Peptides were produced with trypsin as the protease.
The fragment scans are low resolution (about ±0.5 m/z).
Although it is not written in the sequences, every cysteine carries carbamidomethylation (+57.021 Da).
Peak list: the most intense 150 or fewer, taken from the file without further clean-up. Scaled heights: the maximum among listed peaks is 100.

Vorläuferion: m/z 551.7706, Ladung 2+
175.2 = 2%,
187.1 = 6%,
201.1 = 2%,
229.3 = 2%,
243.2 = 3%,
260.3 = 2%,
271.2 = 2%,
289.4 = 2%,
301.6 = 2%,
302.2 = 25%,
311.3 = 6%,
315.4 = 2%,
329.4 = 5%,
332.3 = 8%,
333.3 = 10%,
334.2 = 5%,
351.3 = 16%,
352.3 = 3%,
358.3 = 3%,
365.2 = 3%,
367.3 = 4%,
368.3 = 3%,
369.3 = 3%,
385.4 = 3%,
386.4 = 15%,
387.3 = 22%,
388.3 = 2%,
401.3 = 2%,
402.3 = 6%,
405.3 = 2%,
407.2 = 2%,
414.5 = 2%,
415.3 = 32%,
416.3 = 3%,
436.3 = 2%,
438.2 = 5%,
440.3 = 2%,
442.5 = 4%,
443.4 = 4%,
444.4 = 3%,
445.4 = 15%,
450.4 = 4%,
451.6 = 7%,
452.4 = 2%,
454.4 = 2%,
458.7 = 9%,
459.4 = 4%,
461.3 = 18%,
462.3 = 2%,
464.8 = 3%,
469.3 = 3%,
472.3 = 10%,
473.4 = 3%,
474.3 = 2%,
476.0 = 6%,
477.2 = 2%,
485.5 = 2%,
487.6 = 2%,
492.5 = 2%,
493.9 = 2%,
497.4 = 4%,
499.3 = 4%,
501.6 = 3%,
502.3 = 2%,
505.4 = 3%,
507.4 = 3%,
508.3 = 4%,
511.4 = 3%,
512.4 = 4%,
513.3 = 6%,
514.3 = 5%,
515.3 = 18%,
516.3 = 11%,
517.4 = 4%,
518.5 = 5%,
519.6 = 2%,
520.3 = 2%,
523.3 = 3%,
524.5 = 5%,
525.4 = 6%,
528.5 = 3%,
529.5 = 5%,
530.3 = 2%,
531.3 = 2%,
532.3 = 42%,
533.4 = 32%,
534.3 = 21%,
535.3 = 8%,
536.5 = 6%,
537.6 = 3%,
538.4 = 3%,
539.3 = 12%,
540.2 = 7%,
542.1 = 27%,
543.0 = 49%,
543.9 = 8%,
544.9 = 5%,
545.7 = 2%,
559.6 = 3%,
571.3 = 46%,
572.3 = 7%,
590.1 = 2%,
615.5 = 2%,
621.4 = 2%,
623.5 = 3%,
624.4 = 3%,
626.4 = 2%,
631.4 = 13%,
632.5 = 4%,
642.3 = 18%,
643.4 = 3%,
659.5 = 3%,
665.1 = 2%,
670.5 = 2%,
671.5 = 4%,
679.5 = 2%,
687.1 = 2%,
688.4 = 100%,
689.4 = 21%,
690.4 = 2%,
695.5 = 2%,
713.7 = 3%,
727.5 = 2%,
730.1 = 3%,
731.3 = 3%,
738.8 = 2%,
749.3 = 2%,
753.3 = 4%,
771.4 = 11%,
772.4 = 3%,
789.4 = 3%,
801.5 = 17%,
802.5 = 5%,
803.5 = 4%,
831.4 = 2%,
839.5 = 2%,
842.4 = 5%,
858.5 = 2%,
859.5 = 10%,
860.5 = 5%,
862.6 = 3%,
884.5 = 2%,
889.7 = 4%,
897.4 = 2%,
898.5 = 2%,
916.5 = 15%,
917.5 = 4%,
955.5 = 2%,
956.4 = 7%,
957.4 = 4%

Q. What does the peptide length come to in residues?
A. It has 11 residues.

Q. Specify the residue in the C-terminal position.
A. The residue is lysine (K).

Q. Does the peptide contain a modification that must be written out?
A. Modifications to report: none.

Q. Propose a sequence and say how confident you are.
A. DADIGVAEANK
Match confidence: confident, 99%

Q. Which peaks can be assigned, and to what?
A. {"688.4": "y7+", "543.0": "precursor-H2O++", "571.3": "b6+", "532.3": "y5+", "415.3": "b4+", "302.2": "b3+", "387.3": "a4+", "689.4": "y7+ M+1", "515.3": "y5-NH3+", "642.3": "b7+", "461.3": "y4+", "801.5": "y8+", "916.5": "y9+", "631.4": "y6+", "771.4": "b8+", "472.3": "b5+", "458.7": "y9++", "332.3": "y3+", "572.3": "b6+ M+1", "956.4": "b10+", "187.1": "b2+", "842.4": "b9+", "802.5": "y8+ M+1", "917.5": "y9+ M+1", "632.5": "y6+ M+1", "957.4": "b10+ M+1", "643.4": "b7+ M+1", "772.4": "b8+ M+1", "473.4": "b5+ M+1", "416.3": "b4+ M+1", "462.3": "y4+ M+1", "898.5": "y9-H2O+"}

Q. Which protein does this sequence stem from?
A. Flotillin-2 (CGI_10024320, K1QGA2), residues 206 to 216; number of other genes with the same peptide: 3.